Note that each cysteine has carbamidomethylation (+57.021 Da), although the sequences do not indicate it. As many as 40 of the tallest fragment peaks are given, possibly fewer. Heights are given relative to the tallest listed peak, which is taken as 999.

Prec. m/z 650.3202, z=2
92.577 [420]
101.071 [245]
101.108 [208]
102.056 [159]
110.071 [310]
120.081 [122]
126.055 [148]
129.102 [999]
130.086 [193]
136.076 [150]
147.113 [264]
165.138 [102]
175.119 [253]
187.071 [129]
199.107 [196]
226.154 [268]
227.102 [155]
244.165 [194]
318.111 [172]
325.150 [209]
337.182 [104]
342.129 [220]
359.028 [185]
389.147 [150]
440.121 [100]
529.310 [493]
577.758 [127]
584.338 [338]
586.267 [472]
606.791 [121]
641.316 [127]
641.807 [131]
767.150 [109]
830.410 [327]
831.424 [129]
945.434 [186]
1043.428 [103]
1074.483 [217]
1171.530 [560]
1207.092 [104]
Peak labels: [(147.11, "y1 +K"), (244.17, "y2 +P"), (529.31, "y4 +ER"), (830.41, "y6 +WD"), (945.43, "y7 +D"), (1074.48, "y8 +E"), (1171.53, "y9 +P"), (586.27, "y9 2+"), (226.15, "b2 +KP"), (129.10, "y1-H2O"), (130.09, "y1-NH3"), (577.76, "y9-NH3 2+"), (337.18, "b3-H2O"), (101.11, "a1"), (641.32, "precursor-H2O 2+"), (641.81, "precursor-NH3 2+"), (199.11, "int. PE-CO"), (227.10, "int. PE"), (342.13, "int. PED"), (102.06, "Imm-E")]
Matches:
- KPEDWDERPK (99%)
PTMs: none | Monoisotopic mass: 1298.6255 Da | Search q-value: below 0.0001 | Measured neutral mass: 1298.626 Da | Stretches of unproven order: W5-D6, E7-R8

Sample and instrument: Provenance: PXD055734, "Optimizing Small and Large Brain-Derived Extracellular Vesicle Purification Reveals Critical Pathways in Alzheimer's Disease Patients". The biological source of the sample is Homo sapiens. Recorded for this sample: material: brain-derived extracellular vesicles (prefrontal cortex, post-mortem); clinical group: Alzheimer's disease; extract: enriched-large extracellular vesicles; brain dissociation enzyme: collagenase. The protease used was trypsin. Instrument = Q Exactive; fragmentation = HCD.